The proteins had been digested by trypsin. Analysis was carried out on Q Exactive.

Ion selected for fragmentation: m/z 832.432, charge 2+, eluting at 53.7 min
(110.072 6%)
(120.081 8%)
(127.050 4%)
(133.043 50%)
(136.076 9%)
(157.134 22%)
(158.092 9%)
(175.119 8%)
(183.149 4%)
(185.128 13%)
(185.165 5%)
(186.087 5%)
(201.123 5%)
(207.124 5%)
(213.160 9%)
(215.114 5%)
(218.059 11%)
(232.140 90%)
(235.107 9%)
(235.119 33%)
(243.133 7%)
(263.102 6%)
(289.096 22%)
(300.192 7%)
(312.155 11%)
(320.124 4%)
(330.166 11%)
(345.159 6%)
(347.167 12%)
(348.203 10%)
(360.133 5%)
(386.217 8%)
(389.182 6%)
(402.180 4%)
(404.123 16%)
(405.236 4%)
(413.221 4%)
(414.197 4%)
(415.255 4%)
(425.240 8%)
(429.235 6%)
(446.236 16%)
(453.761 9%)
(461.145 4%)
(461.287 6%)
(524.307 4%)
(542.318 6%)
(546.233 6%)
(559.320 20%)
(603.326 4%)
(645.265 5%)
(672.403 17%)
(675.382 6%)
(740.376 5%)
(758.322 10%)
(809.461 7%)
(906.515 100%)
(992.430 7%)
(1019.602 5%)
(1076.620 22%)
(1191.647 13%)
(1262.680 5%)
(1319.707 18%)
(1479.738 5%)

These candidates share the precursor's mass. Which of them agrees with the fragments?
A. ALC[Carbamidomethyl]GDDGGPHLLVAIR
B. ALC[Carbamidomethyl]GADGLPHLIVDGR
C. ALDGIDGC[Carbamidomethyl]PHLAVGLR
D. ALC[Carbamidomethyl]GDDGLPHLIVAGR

ALC[Carbamidomethyl]GADGLPHLIVDGR, option B. The counts of b and y ions that match are 8 for A, 20 for B, 4 for C and 9 for D.

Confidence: high
Peak identities:
110.072 immonium H
133.043 immonium C(cam)
157.134 a(2)
158.092 y(1)-NH3
175.119 y(1)
185.128 b(2)
185.165 internal IV-CO
207.124 internal PH-CO
213.160 internal IV
215.114 y(2)-NH3
218.059 internal C[Carbamidomethyl]G
232.140 y(2)
235.119 internal PH
289.096 internal C[Carbamidomethyl]GA
345.159 b(3)
347.167 y(3)
348.203 internal LPH
402.180 b(4)
404.123 internal C[Carbamidomethyl]GAD
446.236 y(4)
453.761 y(8)++
461.287 internal LPHL
559.320 y(5)
645.265 b(7)
672.403 y(6)
675.382 internal PHLIVD
740.376 y(14)++
809.461 y(7)
906.515 y(8)
1019.602 y(9)
1076.620 y(10)
1191.647 y(11)
1262.680 y(12)
1319.707 y(13)
1479.738 y(14)